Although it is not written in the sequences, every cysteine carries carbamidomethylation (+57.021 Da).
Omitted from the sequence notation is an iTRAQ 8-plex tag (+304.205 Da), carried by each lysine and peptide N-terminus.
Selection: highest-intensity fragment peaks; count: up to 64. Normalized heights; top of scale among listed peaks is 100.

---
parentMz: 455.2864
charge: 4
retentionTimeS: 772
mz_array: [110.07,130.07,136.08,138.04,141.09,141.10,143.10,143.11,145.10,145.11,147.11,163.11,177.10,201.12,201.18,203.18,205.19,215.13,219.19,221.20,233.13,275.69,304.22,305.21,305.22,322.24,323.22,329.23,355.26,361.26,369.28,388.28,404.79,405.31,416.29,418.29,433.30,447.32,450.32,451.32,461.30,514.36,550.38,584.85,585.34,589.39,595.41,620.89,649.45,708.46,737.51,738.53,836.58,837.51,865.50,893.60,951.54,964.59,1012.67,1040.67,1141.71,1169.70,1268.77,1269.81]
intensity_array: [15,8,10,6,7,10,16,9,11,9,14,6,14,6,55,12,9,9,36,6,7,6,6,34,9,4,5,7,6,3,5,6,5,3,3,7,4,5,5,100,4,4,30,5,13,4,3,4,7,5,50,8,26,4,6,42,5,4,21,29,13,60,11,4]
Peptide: KVGFEVVK
Posterior probability: 99%
Mass error: -20.8 ppm; Matched intensity: 50%; Bond coverage: 7 of 7; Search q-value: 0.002; Observed mass: 1817.116 Da
Peak annotations: 275.69 = y2++, 305.21 = cleaved tag, 451.32 = y1, 550.38 = y2, 649.45 = y3, 737.51 = b1, 836.58 = b2, 893.60 = b3, 964.59 = y6-H2O, 1012.67 = a4, 1040.67 = b4, 1141.71 = a5, 1169.70 = b5, 1268.77 = b6

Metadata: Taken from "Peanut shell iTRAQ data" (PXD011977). Sample from Arachis hypogaea. Sample conditions: run type: fraction series; material: shell; extract: high-pH reversed-phase peptide fraction; itraq channels: mixed treatment conditions. The sample was digested using trypsin. Source instrument: TripleTOF 5600.